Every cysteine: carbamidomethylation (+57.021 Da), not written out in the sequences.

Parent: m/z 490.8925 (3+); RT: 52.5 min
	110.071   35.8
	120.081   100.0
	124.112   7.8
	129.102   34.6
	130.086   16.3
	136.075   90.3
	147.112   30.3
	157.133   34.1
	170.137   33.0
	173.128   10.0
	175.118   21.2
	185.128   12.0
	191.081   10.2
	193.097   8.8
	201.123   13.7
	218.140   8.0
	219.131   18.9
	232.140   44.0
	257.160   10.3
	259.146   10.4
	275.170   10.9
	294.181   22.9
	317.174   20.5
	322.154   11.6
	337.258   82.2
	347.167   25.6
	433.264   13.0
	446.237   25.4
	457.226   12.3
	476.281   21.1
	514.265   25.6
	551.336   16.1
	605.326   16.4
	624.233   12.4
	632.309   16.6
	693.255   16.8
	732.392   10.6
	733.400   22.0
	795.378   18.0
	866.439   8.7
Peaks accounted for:
y1 +K 147.112
y2 +F 294.181
y4 +GY 514.265
b7 624.233
y1-H2O 129.102
y1-NH3 130.086
b8-H2O 693.255
H immonium 110.071
F immonium 120.081
Y immonium 136.075
Interpretation: DAAHDGGSFVGYFK (good)
Modified residues: none
Formula: C67H91N17O21
Calculated mass: 1469.6575 Da
From protein: Flagellar filament outer layer protein (HMPREF9195_02104, A0AA87TE87)
Protein positions: 264-277
Observed mass: 1469.656 Da
Order not fixed by the main ion series: D1-G7, S8-V10, G11-Y12

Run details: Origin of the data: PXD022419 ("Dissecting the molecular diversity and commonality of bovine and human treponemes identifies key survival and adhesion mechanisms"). The proteins had been digested by trypsin. The mass spectrometer used for acquisition was Q Exactive.